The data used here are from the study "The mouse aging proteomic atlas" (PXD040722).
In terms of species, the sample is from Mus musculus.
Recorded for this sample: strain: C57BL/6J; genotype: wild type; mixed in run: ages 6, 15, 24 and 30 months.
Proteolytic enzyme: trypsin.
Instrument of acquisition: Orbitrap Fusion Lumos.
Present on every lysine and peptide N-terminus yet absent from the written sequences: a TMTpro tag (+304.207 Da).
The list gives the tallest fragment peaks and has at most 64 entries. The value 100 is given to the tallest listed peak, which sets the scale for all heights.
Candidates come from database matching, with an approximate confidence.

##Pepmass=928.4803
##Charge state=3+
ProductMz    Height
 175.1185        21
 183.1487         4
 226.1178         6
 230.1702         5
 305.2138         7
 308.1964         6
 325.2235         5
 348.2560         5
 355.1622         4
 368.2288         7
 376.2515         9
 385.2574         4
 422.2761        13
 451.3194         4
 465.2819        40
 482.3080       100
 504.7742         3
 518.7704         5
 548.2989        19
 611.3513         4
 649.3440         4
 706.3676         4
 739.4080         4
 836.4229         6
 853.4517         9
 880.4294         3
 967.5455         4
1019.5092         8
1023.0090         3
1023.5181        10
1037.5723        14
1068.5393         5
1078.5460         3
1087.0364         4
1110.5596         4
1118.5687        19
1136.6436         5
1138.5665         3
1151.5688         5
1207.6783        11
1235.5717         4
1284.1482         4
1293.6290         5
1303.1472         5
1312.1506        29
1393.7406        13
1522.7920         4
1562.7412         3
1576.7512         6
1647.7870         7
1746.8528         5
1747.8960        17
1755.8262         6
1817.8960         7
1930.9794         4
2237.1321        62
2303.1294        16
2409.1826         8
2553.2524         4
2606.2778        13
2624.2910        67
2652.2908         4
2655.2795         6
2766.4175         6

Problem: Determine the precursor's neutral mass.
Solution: 2782.419 Da; that is (m/z − 1.00728) times 3.

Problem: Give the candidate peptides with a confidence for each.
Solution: AGDTGSSRPQEGEAVALNQEPPIR
Confidence in the match: 0.99

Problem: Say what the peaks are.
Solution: y4+ = 482.3080; y4-NH3+ = 465.2819; y1+ = 175.1185; b3+ = 548.2989; y21++ = 1118.5687; y16+ = 1747.8960; y9+ = 1037.5723; y13+ = 1393.7406; y11+ = 1207.6783; b1+ = 376.2515; y7+ = 853.4517; b8-NH3+ = 1019.5092; b16+ = 1817.8960; b14+ = 1647.7870; tag ion = 305.2138; y3-NH3+ = 368.2288; b13+ = 1576.7512; PQ internal = 226.1178; PPI internal = 308.1964; y7-NH3+ = 836.4229; b8++ = 518.7704; y10+ = 1136.6436; b20++ = 1151.5688; b15+ = 1746.8528; a1+ = 348.2560; b4+ = 649.3440; y5+ = 611.3513; y14+ = 1522.7920; PQE internal = 355.1622; y3+ = 385.2574; b19++ = 1087.0364; y6+ = 739.4080; b5+ = 706.3676; b17+ = 1930.9794; b18++ = 1023.0090; b7+ = 880.4294